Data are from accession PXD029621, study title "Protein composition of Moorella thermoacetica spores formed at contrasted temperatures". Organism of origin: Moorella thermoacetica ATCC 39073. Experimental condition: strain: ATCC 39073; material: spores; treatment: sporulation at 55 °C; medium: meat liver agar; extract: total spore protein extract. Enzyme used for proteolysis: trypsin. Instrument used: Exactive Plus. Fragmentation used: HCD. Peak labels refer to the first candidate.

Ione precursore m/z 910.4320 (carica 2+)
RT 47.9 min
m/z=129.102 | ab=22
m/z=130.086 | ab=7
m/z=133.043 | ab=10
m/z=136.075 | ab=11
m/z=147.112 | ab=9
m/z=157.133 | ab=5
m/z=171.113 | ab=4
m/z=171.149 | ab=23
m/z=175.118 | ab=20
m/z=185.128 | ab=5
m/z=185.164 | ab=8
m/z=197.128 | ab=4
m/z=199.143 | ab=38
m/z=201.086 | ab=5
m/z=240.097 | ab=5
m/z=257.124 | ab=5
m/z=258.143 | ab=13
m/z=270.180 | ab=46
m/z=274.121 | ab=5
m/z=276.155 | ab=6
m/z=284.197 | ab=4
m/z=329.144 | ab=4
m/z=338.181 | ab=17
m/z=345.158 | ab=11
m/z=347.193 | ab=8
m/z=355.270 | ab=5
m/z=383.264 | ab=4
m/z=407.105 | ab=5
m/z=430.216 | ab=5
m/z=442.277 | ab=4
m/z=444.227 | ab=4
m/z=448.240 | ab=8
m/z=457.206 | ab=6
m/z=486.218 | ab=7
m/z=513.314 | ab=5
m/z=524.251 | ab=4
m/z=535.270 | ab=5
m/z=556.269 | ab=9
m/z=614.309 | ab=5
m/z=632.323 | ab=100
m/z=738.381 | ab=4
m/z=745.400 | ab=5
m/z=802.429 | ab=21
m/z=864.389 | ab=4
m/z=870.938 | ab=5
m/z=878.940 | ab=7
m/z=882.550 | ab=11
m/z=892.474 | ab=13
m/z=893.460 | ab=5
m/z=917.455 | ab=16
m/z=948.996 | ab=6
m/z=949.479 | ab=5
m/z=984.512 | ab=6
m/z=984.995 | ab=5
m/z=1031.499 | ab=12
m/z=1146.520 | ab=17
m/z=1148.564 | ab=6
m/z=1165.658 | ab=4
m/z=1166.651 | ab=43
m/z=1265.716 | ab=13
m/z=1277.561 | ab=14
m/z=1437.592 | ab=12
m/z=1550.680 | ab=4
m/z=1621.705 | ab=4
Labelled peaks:
ion	m/z
y1 +K	147.112
y2 +E	276.155
y3 +A	347.193
y4 +T	448.240
y5 +S	535.270
y6 +P	632.323
y7 +I	745.400
y8 +G	802.429
y9 +D	917.455
y10 +N	1031.499
y11 +D	1146.520
y12 +M	1277.561
y13 +C(cam)	1437.592
y14 +L	1550.680
y15 +A	1621.705
b2 +VV	199.143
b3 +A	270.180
b4 +L	383.264
y1-H2O	129.102
y1-NH3	130.086
y2-H2O	258.143
y6-H2O	614.309
a2	171.149
a4	355.270
internal AL-CO	157.133
internal VA	171.113
internal AL	185.128
internal AE	201.086
internal LC(cam)	274.121
internal VAL	284.197
internal ALC(cam)	345.158
internal C(cam)MD	407.105
internal VALC(cam)	444.227
internal PSTAE	486.218
immonium C(cam)	133.043
Best candidate: VVALC(cam)MDNDGIPSTAEK, 0.99
Mods: carbamidomethylation on C5; Theoretical neutral mass: 1818.8492 Da; Intensity explained: 66%; Bond coverage: 15 of 16; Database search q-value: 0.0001